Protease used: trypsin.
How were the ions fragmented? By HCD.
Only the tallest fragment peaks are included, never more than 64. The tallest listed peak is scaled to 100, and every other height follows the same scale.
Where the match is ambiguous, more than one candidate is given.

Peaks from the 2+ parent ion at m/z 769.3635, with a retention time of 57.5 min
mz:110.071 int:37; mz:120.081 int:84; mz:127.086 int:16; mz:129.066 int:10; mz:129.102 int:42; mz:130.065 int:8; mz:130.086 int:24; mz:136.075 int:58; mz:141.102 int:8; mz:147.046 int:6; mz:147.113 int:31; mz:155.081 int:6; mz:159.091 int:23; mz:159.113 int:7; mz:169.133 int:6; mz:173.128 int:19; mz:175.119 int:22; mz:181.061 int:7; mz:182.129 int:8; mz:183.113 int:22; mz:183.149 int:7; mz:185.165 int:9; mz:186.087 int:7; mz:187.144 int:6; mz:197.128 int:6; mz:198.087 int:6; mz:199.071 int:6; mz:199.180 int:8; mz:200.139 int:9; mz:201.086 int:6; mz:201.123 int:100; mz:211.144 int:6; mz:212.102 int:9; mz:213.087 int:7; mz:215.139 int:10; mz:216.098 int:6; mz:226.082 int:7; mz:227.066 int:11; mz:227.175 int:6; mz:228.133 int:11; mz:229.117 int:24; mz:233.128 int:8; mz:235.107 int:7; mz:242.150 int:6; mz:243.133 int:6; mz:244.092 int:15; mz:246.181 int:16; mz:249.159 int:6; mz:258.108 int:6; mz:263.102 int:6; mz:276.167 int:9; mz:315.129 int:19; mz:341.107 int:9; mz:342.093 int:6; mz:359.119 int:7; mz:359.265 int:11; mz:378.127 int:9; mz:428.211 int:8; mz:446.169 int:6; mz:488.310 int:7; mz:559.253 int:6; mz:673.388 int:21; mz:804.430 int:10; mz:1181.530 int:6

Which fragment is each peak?
y(1) at 147.113; y(2) at 246.181; y(3) at 359.265; y(4) at 488.310; y(7) at 673.388; y(8) at 804.430; b(2) at 229.117; y(1)-18 at 129.102; y(1)-17 at 130.086; a(2) at 201.123; internal GGA at 186.087; internal GAE at 258.108; internal GGAE at 315.129; internal QDD at 359.119; internal DDF at 378.127; Imm-F at 120.081

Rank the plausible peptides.
1) DLQDDFMGGAEIVK: firm, 99%